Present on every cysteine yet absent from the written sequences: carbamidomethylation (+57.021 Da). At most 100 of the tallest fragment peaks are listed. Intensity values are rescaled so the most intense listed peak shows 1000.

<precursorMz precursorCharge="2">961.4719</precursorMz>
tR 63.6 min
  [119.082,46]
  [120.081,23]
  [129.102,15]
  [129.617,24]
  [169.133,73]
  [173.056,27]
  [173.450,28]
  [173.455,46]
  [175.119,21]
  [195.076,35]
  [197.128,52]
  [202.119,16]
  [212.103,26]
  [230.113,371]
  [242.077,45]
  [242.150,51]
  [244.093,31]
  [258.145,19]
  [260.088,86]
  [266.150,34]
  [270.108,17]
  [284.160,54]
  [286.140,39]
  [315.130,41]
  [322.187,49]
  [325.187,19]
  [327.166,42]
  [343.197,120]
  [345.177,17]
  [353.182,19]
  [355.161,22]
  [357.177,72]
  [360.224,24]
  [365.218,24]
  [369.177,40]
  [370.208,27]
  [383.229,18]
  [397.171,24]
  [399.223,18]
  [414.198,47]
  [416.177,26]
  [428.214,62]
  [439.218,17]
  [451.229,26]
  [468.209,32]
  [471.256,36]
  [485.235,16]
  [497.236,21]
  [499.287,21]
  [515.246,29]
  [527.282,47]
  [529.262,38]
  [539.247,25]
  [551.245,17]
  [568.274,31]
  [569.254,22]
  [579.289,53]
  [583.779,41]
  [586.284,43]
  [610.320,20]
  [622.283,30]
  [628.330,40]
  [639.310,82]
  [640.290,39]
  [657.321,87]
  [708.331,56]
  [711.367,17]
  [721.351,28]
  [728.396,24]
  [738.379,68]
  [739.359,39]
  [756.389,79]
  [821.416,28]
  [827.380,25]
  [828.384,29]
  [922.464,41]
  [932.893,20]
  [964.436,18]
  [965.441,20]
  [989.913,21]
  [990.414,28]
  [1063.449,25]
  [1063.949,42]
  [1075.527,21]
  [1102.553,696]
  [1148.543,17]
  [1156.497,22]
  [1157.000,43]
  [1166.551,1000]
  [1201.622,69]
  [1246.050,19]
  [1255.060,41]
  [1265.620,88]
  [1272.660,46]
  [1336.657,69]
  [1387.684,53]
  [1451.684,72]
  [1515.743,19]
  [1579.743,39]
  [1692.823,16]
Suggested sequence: TQLQDAVPM[+15.9949]TLEQEFR
Estimated probability: 99%
Could also be: none
Modified residues: oxidation on M9
Theoretical neutral mass: 1920.9251 Da
Precursor error: +2.1 ppm
Matched intensity: 73%
Cleavages seen: 13 of 15
Measured neutral mass: 1920.929 Da
Peak labels: immonium F at 120.08, VP-CO internal at 169.13, y1 at 175.12, VP internal at 197.13, a2 at 202.12, b2-H2O at 212.10, b2 at 230.11, QL internal at 242.15, QD internal at 244.09, DAV internal at 286.14, QDA internal at 315.13, y2 at 322.19, b3-H2O at 325.19, b3 at 343.20, LQD internal at 357.18, QLQ internal at 370.21, QDAV internal at 414.20, LQDA internal at 428.21, y3 at 451.23, b4 at 471.26, QLQD internal at 485.24, b5-H2O at 568.27, b5-NH3 at 569.25, y4 at 579.29, y9^2 at 583.78, b5 at 586.28, b6-H2O at 639.31, b6-NH3 at 640.29, b6 at 657.32, y5 at 708.33, a7 at 728.40, b7-H2O at 738.38, b7-NH3 at 739.36, b7 at 756.39, y6 at 821.42, y7 at 922.46, y9-CH4SO at 1102.55, y9-H2O at 1148.54, y9 at 1166.55, y10-CH4SO at 1201.62, y10 at 1265.62, y11-CH4SO at 1272.66, y11 at 1336.66, y12-CH4SO at 1387.68, y12 at 1451.68, y13-CH4SO at 1515.74, y13 at 1579.74, y14 at 1692.82

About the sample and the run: Species in the dataset: Sulfurospirillum multivorans and Sulfurospirillum cavolei NBRC 109482. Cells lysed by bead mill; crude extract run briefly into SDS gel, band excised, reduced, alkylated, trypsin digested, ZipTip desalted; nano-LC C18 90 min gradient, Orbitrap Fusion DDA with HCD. Sample details: material: cells; extract: crude extract, short SDS gel cleanup. The sample was digested using trypsin. These are HCD spectra acquired on Orbitrap Fusion.